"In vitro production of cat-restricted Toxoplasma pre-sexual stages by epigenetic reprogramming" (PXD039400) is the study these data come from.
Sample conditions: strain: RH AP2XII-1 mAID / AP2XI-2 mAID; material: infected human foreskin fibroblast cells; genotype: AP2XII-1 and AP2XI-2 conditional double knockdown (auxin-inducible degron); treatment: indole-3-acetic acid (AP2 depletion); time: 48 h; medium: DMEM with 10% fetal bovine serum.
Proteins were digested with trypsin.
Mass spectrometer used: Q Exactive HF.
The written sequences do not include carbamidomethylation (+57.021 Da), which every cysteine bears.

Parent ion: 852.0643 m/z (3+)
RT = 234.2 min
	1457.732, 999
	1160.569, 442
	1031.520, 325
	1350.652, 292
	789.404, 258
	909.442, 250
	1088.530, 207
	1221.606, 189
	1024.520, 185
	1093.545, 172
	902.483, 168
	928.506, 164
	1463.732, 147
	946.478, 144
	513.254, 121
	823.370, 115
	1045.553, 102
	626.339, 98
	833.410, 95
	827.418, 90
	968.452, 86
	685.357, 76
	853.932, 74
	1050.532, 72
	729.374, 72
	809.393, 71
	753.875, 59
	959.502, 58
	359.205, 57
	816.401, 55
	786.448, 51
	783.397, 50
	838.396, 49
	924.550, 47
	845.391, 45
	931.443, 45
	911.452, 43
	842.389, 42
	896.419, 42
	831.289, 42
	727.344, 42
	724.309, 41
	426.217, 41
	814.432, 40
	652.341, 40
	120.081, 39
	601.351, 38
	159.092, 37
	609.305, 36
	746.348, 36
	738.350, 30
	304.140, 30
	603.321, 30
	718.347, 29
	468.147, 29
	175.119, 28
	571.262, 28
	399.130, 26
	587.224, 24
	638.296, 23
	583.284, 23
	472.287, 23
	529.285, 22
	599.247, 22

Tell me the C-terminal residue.
Arginine, symbol R.

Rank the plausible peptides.
WNDSLFSSCPSLEELYLSHNR, probability 0.99

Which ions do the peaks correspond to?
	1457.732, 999 y12
	1160.569, 442 y9
	1031.520, 325 y8
	1350.652, 292 unassigned
	789.404, 258 y6
	909.442, 250 unassigned
	1088.530, 207 unassigned
	1221.606, 189 unassigned
	1024.520, 185 unassigned
	1093.545, 172 unassigned
	902.483, 168 y7
	928.506, 164 unassigned
	1463.732, 147 unassigned
	946.478, 144 unassigned
	513.254, 121 y4
	823.370, 115 unassigned
	1045.553, 102 unassigned
	626.339, 98 y5
	833.410, 95 unassigned
	827.418, 90 unassigned
	968.452, 86 unassigned
	685.357, 76 unassigned
	853.932, 74 unassigned
	1050.532, 72 unassigned
	729.374, 72 y12++
	809.393, 71 y13++
	753.875, 59 unassigned
	959.502, 58 unassigned
	359.205, 57 unassigned
	816.401, 55 unassigned
	786.448, 51 unassigned
	783.397, 50 unassigned
	838.396, 49 unassigned
	924.550, 47 unassigned
	845.391, 45 unassigned
	931.443, 45 unassigned
	911.452, 43 unassigned
	842.389, 42 unassigned
	896.419, 42 y15++
	831.289, 42 unassigned
	727.344, 42 unassigned
	724.309, 41 unassigned
	426.217, 41 y3
	814.432, 40 unassigned
	652.341, 40 unassigned
	120.081, 39 imm. F
	601.351, 38 unassigned
	159.092, 37 imm. W
	609.305, 36 y5-NH3
	746.348, 36 unassigned
	738.350, 30 unassigned
	304.140, 30 unassigned
	603.321, 30 unassigned
	718.347, 29 unassigned
	468.147, 29 unassigned
	175.119, 28 y1
	571.262, 28 unassigned
	399.130, 26 b3-NH3
	587.224, 24 unassigned
	638.296, 23 unassigned
	583.284, 23 unassigned
	472.287, 23 unassigned
	529.285, 22 unassigned
	599.247, 22 b5-NH3

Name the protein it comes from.
Leucine-rich repeat-containing protein 49 (BN1205_109050, A0A0F7V332, Toxoplasma gondii), residues 238 to 258; it is shared, with other genes numbering 1.

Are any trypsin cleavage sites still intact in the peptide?
The peptide contains none.

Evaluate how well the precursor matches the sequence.
The theoretical m/z is 852.0604, which gives an error of +4.6 ppm.